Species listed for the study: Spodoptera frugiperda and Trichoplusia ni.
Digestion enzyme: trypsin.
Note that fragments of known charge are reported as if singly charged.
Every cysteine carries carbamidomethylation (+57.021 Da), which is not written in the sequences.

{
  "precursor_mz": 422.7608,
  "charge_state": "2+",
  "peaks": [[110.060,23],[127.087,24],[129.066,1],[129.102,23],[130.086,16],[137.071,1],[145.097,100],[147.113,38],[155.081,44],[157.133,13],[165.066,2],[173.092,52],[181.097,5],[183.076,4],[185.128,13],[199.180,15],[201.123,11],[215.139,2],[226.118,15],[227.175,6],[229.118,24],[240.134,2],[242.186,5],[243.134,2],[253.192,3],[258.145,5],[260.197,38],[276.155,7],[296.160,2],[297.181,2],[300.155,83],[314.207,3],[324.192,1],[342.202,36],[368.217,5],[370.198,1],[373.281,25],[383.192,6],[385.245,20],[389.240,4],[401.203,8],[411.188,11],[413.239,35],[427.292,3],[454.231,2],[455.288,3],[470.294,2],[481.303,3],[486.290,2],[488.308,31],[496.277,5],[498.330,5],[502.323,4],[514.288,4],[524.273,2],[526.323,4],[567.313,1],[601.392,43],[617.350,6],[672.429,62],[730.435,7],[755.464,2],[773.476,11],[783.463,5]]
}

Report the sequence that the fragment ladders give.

Since the precursor at m/z 422.7608 has charge 2+, its neutral mass is 843.507 Da.

y series, reading in from the C-terminus, initial value water plus a proton (19.018):
y1 147.113: +128.095 = K
y2 260.197: +113.084 = L/I
y3 373.281: +113.084 = L/I
y4 488.308: +115.027 = D
y5 601.392: +113.084 = L/I
y6 672.429: +71.037 = A
y7 773.476: +101.047 = T
Step from the last y ion to MH+: 71.04 = A

The matching peptide is ATALDLLK; 843.507 Da is its calculated mass. The mass differences alone cannot distinguish L from I.

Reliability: 0.95
Fragment assignments:
| m/z | ion |
|---|---|
| 147.11 | y1 |
| 260.20 | y2 |
| 373.28 | y3 |
| 488.31 | y4 |
| 601.39 | y5 |
| 672.43 | y6 |
| 773.48 | y7 |
| 173.09 | b2 |
| 129.10 | y1-H2O |
| 130.09 | y1-NH3 |
| 242.19 | y2-H2O |
| 470.29 | y4-H2O |
| 755.46 | y7-H2O |
| 155.08 | b2-H2O |
| 226.12 | b3-H2O |
| 454.23 | b5-H2O |
| 567.31 | b6-H2O |
| 145.10 | a2 |
| 157.13 | int AL-CO |
| 185.13 | int AL |
| 199.18 | int LL-CO |
| 201.12 | int LD-CO |
| 227.18 | int LL |
| 229.12 | int LD |
| 300.16 | int ALD |
| 342.20 | int LDL |
| 401.20 | int TALD |
| 413.24 | int ALDL |
| 455.29 | int LDLL |